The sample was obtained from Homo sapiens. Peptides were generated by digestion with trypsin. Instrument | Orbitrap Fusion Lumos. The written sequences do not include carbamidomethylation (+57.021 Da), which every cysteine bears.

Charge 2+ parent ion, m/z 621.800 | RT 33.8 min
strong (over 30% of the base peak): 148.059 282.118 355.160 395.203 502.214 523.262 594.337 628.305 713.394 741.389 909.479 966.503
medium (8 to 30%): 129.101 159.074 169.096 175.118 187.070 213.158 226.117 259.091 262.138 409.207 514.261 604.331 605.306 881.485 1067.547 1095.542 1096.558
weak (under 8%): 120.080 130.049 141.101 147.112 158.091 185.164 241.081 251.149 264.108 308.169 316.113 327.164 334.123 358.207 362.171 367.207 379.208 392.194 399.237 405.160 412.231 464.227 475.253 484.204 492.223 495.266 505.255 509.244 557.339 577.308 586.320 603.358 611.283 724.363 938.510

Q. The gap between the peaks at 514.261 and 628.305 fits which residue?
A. The gap equals 114.044 and corresponds to asparagine (N), which has a residue mass of 114.043.

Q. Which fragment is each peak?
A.
  741.389 b6
  713.394 a6
  628.305 b5
  502.214 y5
  966.503 b9
  148.059 y1
  909.479 b8
  355.160 int PAGE
  881.485 a8
  1095.542 b10
  259.091 y2-H2O
  514.261 b4
  226.117 int PAG
  1067.547 a10
  484.204 y5-H2O
  724.363 b6-NH3
  130.049 y1-H2O
  938.510 a9
  316.113 y3-H2O
  405.160 y4
  334.123 y3
  611.283 b5-NH3
  399.237 b3

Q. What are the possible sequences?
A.
- RIEDNLPAGEE [99%]

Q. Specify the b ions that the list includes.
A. b3, b4, b5, b6, b8, b9 and b10.

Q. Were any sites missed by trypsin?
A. Missed after R1; count 1.

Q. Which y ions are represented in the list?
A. y1, y3, y4 and y5.

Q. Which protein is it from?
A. Trafficking protein particle complex subunit 3 (TRAPPC3, O43617), residues 170 to 180.